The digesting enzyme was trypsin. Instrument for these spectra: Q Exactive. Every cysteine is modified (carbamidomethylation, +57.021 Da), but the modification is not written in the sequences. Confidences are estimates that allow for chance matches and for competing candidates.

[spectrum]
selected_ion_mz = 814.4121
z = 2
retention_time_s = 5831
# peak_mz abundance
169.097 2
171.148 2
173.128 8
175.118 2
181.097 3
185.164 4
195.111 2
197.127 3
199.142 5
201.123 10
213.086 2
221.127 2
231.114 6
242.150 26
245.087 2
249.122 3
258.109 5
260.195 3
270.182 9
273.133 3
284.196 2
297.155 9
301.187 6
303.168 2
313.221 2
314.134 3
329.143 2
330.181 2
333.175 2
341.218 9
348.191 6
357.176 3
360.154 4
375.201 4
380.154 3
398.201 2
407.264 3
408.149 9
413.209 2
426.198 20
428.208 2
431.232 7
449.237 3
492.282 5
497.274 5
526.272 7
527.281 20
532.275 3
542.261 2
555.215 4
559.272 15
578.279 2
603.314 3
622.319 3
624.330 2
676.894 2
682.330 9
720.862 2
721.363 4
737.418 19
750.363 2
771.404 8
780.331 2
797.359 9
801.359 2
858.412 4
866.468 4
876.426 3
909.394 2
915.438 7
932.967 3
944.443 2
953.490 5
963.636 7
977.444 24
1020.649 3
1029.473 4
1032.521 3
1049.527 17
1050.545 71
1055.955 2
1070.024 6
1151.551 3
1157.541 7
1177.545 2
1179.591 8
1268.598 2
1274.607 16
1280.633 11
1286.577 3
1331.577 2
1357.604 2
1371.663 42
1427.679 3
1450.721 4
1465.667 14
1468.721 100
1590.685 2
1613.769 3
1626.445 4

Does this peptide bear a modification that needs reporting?
Modifications to report: none.

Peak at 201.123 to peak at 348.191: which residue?
The residue matching the gap of 147.068 is phenylalanine (F), residue mass 147.068.

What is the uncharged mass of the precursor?
Multiplying (m/z − 1.00728) by 2 gives a neutral mass of 1626.810 Da.

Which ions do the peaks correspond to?
301.187 y3, 527.281 y5, 737.418 y7, 866.468 y8, 953.490 y9, 1050.545 y10, 1179.591 y11, 1280.633 y12, 201.123 b2, 348.191 b3, 449.237 b4, 578.279 b5, 330.181 b3-H2O, 431.232 b4-H2O, 173.128 a2, 314.134 int. EPS

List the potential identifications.
- SLFTEPSEPLPEGPK, probability 99%

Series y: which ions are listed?
y3, y5, y7, y8, y9, y10, y11 and y12.

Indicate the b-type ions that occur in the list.
b2, b3, b4 and b5.

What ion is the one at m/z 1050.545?
m/z 1050.545 is labelled y10, which refers to the last 10 residues (PSEPLPEGPK), charge 1+.